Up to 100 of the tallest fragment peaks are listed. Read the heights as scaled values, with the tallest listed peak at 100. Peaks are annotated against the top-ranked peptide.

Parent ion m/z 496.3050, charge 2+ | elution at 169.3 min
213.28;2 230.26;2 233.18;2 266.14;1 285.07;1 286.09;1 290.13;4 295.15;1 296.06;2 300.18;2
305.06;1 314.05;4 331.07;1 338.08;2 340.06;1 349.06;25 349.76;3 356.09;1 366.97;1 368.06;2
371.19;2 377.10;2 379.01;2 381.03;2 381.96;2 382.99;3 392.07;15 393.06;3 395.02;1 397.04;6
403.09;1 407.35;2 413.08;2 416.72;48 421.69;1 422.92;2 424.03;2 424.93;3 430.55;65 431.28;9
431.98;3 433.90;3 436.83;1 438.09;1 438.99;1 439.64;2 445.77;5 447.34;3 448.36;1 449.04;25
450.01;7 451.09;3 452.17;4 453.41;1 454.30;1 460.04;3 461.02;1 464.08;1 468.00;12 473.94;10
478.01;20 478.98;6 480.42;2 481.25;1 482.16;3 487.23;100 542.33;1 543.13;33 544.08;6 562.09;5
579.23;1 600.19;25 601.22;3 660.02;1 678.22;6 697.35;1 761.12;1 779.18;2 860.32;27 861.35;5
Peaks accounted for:
392.07 y(3) +PYL
449.04 y(4) +G
562.09 y(5) +L
543.13 b(3) +[TMT6plex]-SLL
600.19 b(4) +G
860.32 b(6) +PY
487.23 prec-H2O++
393.06 y(3) isotope
450.01 y(4) isotope
544.08 b(3) isotope
601.22 b(4) isotope
861.35 b(6) isotope
Assignment: [TMT6plex]-SLLGPYL
Est. probability: 90%
Modified residues: a TMT 6/10/11-plex tag on the N-terminus | Elemental formula: C45[13C]4H79N8[15N]O12 | Theoretical neutral mass: 990.5953 Da | Bonds covered: 4 of 6 | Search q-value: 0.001 | Residues whose order the peaks leave open: S1-L2, P5-Y6

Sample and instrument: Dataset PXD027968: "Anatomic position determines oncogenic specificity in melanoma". organism=Homo sapiens. Conditions of this sample: strain: WM3918; material: melanoma cells; genotype: CRKL overexpression; extract: anti-V5 immunoprecipitation; multiplexed groups: V5-tagged CRKL bait (6 replicates) and untagged CRKL control (5 replicates). Proteolytic enzyme: trypsin. Acquired on Orbitrap Fusion Lumos with CID. Fragment masses are of low resolution, good to about 0.5 m/z.